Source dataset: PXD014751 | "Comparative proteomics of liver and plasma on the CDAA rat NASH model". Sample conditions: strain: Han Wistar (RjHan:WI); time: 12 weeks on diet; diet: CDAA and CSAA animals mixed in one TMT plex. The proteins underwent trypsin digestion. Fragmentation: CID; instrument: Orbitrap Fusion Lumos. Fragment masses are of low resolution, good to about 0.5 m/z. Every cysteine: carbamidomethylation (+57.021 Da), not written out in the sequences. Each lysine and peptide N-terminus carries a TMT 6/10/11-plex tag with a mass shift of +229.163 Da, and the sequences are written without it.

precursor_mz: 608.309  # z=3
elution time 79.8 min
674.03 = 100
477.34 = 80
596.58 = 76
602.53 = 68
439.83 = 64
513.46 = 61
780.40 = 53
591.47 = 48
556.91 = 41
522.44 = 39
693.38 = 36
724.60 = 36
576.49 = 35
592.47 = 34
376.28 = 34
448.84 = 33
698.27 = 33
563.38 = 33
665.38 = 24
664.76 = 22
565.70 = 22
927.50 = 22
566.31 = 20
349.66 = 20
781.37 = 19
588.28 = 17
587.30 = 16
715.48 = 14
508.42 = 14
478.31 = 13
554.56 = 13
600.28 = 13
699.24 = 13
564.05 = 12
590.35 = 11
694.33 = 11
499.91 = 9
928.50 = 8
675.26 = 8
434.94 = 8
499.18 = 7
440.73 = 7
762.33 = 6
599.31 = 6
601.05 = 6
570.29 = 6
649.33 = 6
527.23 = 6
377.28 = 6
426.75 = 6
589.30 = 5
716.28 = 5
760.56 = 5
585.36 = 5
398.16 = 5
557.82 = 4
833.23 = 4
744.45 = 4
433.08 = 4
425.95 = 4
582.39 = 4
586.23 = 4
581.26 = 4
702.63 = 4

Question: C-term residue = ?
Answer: Lysine, written K.

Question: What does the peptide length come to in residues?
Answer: A total of 12 residues.

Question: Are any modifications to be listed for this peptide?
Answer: No modification to report.

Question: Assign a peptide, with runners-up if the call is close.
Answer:
#1 CHGNPTFSSETK | secure, 99%

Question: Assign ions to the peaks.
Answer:
  376.28 y1
  477.34 y2
  693.38 y4
  780.40 y5
  927.50 y6
  563.38 y8^2
  527.23 b2
  698.27 b4
  349.66 b4^2
  398.16 b5^2
  448.84 b6^2
  522.44 b7^2
  565.70 b8^2
  674.03 b10^2
  724.60 b11^2
  588.28 y3-H2O
  600.28 b9-H2O^2
  664.76 b10-H2O^2
  715.48 b11-H2O^2
  499.18 a2
  602.53 precursor-H2O^3
  377.28 y1 M+1
  478.31 y2 M+1
  694.33 y4 M+1
  699.24 b4 M+1
  781.37 y5 M+1
  928.50 y6 M+1